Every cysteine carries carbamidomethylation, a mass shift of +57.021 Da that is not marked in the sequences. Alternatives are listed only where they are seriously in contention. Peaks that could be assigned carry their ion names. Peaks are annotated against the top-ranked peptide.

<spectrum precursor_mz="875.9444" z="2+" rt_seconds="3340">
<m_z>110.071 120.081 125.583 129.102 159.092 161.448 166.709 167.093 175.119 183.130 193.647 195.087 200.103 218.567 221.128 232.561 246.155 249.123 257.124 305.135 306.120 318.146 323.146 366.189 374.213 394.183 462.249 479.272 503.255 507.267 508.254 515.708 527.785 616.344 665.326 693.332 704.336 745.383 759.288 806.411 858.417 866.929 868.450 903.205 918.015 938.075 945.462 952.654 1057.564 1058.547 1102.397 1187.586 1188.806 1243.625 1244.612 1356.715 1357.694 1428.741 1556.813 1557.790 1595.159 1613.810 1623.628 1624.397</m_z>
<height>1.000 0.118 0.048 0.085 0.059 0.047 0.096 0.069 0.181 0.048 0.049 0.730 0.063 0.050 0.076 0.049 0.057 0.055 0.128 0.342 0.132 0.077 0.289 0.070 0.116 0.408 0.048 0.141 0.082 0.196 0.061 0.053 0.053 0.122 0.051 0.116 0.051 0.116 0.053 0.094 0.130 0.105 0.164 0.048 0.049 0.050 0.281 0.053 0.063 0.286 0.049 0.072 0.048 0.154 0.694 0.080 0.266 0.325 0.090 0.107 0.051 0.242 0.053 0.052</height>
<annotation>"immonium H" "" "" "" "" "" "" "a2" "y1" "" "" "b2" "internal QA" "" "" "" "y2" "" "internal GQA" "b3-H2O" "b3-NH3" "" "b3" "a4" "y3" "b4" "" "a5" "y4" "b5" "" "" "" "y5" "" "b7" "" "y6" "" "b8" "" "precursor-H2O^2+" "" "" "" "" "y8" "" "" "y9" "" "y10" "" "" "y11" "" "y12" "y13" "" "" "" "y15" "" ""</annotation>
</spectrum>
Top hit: HGQALGELAEQ(+0.98)LEQAR (99%)
Modifications: deamidation on Q11; Precursor mass error: +5.5 ppm; Cleavages seen: 14 of 15; From protein: Myosin-14 (MYH14, Q7Z406); Location: 1218-1233; Species: Homo sapiens

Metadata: The sample is from Homo sapiens. Conditions of this sample: clinical group: histologically normal; time: adult; material: lung; extract: basic reversed-phase peptide fractionation; method: basic reversed-phase fractionation, LTQ Orbitrap Velos; fraction: 04. Proteins were cut into peptides with trypsin. Ion dissociation was performed by HCD.